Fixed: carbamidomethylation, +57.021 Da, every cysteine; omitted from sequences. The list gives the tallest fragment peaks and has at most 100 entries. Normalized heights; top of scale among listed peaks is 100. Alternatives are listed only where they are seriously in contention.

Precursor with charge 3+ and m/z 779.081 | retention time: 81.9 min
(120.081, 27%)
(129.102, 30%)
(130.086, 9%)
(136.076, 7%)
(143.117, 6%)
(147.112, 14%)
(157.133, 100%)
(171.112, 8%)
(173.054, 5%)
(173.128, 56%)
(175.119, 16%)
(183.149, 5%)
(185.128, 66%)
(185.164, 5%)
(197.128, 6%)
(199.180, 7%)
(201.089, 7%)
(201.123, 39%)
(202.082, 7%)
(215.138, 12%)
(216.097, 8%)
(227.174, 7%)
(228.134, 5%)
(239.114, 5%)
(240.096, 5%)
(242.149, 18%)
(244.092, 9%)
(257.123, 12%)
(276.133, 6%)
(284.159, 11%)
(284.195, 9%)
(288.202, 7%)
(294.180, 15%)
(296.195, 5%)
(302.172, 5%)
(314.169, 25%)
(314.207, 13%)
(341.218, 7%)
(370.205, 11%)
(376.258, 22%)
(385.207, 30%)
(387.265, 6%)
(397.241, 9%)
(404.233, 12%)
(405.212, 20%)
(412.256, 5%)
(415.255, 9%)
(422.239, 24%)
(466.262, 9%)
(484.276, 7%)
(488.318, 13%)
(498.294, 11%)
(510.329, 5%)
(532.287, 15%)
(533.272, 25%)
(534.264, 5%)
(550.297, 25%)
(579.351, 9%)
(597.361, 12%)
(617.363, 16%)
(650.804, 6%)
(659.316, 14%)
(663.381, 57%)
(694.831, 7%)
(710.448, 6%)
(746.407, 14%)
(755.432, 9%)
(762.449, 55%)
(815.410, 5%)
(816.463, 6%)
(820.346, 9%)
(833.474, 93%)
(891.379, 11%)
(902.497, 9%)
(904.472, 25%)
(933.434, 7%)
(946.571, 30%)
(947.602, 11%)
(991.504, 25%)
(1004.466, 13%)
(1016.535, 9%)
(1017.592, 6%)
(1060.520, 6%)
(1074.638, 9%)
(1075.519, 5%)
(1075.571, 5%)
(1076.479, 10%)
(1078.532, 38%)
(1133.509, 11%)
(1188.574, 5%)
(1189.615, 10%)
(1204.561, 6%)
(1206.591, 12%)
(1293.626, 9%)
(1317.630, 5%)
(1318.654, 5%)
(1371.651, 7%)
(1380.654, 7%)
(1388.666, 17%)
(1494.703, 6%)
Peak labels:
175.119 → y1
288.202 → y2
387.265 → y3
488.318 → y4
617.363 → y5
746.407 → y6
904.472 → y8
991.504 → y9
1078.532 → y10
1206.591 → y11
1293.626 → y12
1380.654 → y13
1494.703 → y14
201.123 → b2
314.207 → b3
415.255 → b4
1060.520 → y10-H2O
1188.574 → y11-H2O
296.195 → b3-H2O
397.241 → b4-H2O
484.276 → b5-H2O
597.361 → b6-H2O
710.448 → b7-H2O
173.128 → a2
284.159 → int(LTS-H2O)
302.172 → int(LTS)
341.218 → int(LLN)
Top candidate: SILTSLLLNSSQSSASEETVLR
Confidence: 99%
Monoisotopic mass: 2334.2278 Da | Matched intensity: 26% | Cleavages seen: 16 of 21 | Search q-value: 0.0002 | Protein match: Transcription intermediary factor 1-alpha (Trim24, Q64127) | Protein positions: 759-780 | Observed mass: 2334.221 Da | Stretches of unproven order: S1-I2, S5-L8, A15-S16
Looks chimeric with: AIEALKEFNEDGALAVLQQFK, charge 3, m/z 778.75; its peaks: y1 147.112, b2 185.128, y2 294.180, b3 314.169, b4 385.207, y3 422.239, b5 498.294, y4 550.297, y5 663.381, b7 755.432, y6 762.449, b8 902.497, y8 946.571, b9 1016.535, b12 1317.630, b13 1388.666

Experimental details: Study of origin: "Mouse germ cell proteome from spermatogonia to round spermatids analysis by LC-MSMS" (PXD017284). Origin (species): Mus musculus. Proteins were subjected to digestion with trypsin. Instrument: Q Exactive HF; fragmentation: HCD.